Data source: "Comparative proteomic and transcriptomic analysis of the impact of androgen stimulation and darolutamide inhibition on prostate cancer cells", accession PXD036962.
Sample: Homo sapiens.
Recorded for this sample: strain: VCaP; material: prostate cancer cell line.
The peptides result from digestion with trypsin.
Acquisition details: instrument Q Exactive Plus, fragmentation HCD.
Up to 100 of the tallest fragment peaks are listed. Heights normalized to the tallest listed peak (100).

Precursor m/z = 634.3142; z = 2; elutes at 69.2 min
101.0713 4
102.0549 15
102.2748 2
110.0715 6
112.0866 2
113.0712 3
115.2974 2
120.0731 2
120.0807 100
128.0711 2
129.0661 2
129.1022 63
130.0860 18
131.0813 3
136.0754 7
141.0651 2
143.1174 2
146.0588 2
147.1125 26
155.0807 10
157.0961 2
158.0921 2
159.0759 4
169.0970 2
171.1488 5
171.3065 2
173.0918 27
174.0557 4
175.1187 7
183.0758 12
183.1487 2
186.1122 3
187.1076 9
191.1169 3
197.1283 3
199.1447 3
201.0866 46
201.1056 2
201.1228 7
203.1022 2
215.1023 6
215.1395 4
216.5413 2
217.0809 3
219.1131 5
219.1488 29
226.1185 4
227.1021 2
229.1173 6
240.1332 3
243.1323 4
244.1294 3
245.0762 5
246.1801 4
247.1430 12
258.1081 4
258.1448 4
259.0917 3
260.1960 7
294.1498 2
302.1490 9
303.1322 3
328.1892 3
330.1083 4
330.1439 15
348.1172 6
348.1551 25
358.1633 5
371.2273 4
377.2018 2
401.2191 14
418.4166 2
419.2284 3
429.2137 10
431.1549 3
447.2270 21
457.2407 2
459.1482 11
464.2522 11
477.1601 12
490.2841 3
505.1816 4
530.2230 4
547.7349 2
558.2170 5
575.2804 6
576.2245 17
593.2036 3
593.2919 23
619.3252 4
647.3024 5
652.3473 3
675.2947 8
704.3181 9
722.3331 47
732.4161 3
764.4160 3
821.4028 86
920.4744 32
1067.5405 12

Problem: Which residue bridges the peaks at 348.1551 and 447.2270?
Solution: They sit 99.0719 apart, and that matches valine (V) (residue mass 99.0684).

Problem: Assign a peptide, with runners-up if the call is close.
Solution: EAFVVEEW[+31.9898]VK 90%

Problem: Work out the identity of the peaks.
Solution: 147.1125 is y1; 246.1801 is y2; 464.2522 is y3; 593.2919 is y4; 722.3331 is y5; 821.4028 is y6; 920.4744 is y7; 1067.5405 is y8; 201.0866 is b2; 348.1551 is b3; 447.2270 is b4; 129.1022 is y1-H2O; 130.0860 is y1-NH3; 575.2804 is y4-H2O; 704.3181 is y5-H2O; 183.0758 is b2-H2O; 330.1439 is b3-H2O; 429.2137 is b4-H2O; 102.0549 is a1; 173.0918 is a2; 419.2284 is a4; 171.1488 is internal VV-CO; 191.1169 is internal AF-CO; 199.1447 is internal VV; 201.1228 is internal VE-CO; 219.1131 is internal AF; 219.1488 is internal FV-CO; 229.1173 is internal VE; 247.1430 is internal FV; 259.0917 is internal EE; 328.1892 is internal VVE; 330.1083 is internal EW[+31.9898]-H2O; 348.1172 is internal EW[+31.9898]; 358.1633 is internal VEE; 459.1482 is internal EEW[+31.9898]-H2O; 477.1601 is internal EEW[+31.9898]; 120.0807 is immonium F

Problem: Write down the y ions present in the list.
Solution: y1, y2, y3, y4, y5, y6, y7 and y8.